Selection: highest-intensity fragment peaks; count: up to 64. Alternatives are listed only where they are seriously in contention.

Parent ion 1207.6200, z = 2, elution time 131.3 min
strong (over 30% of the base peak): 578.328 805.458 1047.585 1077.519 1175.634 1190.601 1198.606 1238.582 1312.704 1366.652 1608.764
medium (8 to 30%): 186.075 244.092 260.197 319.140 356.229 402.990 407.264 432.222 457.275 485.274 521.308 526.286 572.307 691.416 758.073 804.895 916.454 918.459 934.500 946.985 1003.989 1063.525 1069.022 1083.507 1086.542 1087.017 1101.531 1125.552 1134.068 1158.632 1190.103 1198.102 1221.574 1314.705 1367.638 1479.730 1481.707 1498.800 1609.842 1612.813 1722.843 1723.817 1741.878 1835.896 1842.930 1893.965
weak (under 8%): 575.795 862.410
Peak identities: 260.197: y2 +IK | 407.264: y3 +F | 521.308: y4 +N | 578.328: y5 +G | 691.416: y6 +I | 805.458: y7 +N | 934.500: y8 +E | 1047.585: y9 +L | 1175.634: y10 +Q | 1312.704: y11 +H | 1498.800: y12 +W | 1612.813: y13 +N | 1086.542: y18^2 | 356.229: b3 +KIN | 485.274: b4 +E | 572.307: b5 +S | 1101.531: b9 | 1238.582: b10 +H | 1366.652: b11 +Q | 1479.730: b12 +L | 1608.764: b13 +E | 804.895: b13^2 | 1722.843: b14 +N | 1835.896: b15 +I | 918.459: b15^2 | 946.985: b16^2 +G | 1003.989: b17^2 +N | 1077.519: b18^2 +F | 1134.068: b19^2 +I | 1158.632: y10-17 | 1083.507: b9-18 | 1221.574: b10-17 | 1069.022: b18-17^2 | 1125.552: b19-17^2 | 457.275: a4 | 1198.102: p-18^2 | 1198.606: p-17^2 | 244.092: internal NE | 319.140: internal GNF | 432.222: internal IGNF
Candidates:
* KINESTQNWHQLENIGNFIK at M+1 [0.90]
Modified residues: none | Molecular formula: C107H165N31O33 | Share of listed intensity explained: 79% | Protein: Calponin-1 (CNN1, P51911) | Protein positions: 74-93 | Organism: Homo sapiens | Neutral mass: 2413.225 Da (M+1 peak)

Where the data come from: The biological source of the sample is Homo sapiens. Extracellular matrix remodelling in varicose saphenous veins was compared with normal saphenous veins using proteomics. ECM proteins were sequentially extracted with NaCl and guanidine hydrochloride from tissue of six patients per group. Experimental condition: material: saphenous vein tissue; clinical group: varicose vein; extract: 4 M guanidine hydrochloride extract. Proteins were digested with trypsin. Fragmentation used: HCD.